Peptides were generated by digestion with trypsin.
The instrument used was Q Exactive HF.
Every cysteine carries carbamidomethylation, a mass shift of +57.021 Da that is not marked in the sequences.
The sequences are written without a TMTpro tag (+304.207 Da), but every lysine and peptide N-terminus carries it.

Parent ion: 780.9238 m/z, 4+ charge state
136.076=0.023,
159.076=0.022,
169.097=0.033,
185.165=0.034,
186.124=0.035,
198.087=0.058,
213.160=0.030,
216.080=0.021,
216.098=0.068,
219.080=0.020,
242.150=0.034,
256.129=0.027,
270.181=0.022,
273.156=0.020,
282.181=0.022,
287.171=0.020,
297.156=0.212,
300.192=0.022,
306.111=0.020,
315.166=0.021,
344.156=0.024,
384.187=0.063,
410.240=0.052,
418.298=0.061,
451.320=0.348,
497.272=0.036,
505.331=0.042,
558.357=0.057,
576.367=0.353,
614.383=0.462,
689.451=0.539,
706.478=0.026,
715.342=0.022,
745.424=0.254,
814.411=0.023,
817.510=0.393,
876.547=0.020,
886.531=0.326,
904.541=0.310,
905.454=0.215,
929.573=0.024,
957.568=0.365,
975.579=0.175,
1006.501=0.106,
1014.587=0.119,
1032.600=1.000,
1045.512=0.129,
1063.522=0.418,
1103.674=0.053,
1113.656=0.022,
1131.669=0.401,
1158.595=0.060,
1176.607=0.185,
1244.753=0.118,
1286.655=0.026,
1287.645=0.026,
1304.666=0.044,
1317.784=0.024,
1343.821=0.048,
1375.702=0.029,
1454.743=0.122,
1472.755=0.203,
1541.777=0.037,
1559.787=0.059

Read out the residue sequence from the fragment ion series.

The uncharged mass of the precursor at m/z 780.9238 (4+) is 3119.666 Da.

The y series goes from the C-terminus, and its starting value is water plus a proton (19.018):
y1 451.320: +432.302 = K(+304.21)
y2 614.383: +163.063 = Y
y3 745.424: +131.041 = M
y4 905.454: +160.030 = C(+57.02)
y5 1006.501: +101.047 = T
y6 1063.522: +57.021 = G
y7 1176.607: +113.085 = L/I
y8 1304.666: +128.059 = Q
y9 1375.702: +71.036 = A
y10 1472.755: +97.053 = P
y11 1559.787: +87.032 = S
From the final y ion to the full peptide (MH+): 1560.89 = residues left unassigned

The b-ion series, read from the N-terminus, with a start of 1.007 (one proton):
b1 418.298: +417.291 = L/I with the terminal +304.21
b2 505.331: +87.033 = S
b3 576.367: +71.036 = A
b4 689.451: +113.084 = L/I
b5 817.510: +128.059 = Q
b6 904.541: +87.031 = S
b7 975.579: +71.038 = A
b8 1032.600: +57.021 = G
b9 1131.669: +99.069 = V
b10 1244.753: +113.084 = L/I
b11 1343.821: +99.068 = V

Between the cleavages of b 1343.821 and y 1559.787, by the precursor mass: 218.07 = maybe A + M(+15.99), or M + S; order not shown

Reading, N- to C-terminus: LSALQSAGVLV{218.07}SPAQLGTCMYK (unresolved stretches are given as masses). I and L are not distinguished.

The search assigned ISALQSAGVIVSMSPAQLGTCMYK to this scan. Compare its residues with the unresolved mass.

218.07 = SM (calculated 218.073)
Whole peptide: calculated 3119.668 Da, measured 3119.666.

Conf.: 0.99
Fragment matches:
- 136.076: Y immonium
- 159.076: int SA
- 169.097: int PA
- 185.165: int VI-CO
- 198.087: int QS-H2O
- 213.160: int VI
- 216.098: int QS
- 219.080: int SM
- 242.150: int LQ
- 256.129: int SPA
- 270.181: int GVI
- 282.181: int IVS-H2O
- 297.156: int PAQ
- 300.192: int IVS
- 306.111: int SMS
- 315.166: int SAGV
- 344.156: int QSAG
- 384.187: int SPAQ
- 410.240: int PAQL
- 418.298: b1
- 451.320: y1
- 505.331: b2
- 558.357: b3-H2O
- 576.367: b3
- 614.383: y2
- 689.451: b4
- 745.424: y3
- 817.510: b5
- 876.547: a6
- 886.531: b6-H2O
- 904.541: b6
- 905.454: y4
- 957.568: b7-H2O
- 975.579: b7
- 1006.501: y5
- 1014.587: b8-H2O
- 1032.600: b8
- 1045.512: y6-H2O
- 1063.522: y6
- 1103.674: a9
- 1113.656: b9-H2O
- 1131.669: b9
- 1158.595: y7-H2O
- 1176.607: y7
- 1244.753: b10
- 1286.655: y8-H2O
- 1287.645: y8-NH3
- 1304.666: y8
- 1343.821: b11
- 1375.702: y9
- 1454.743: y10-H2O
- 1472.755: y10
- 1541.777: y11-H2O
- 1559.787: y11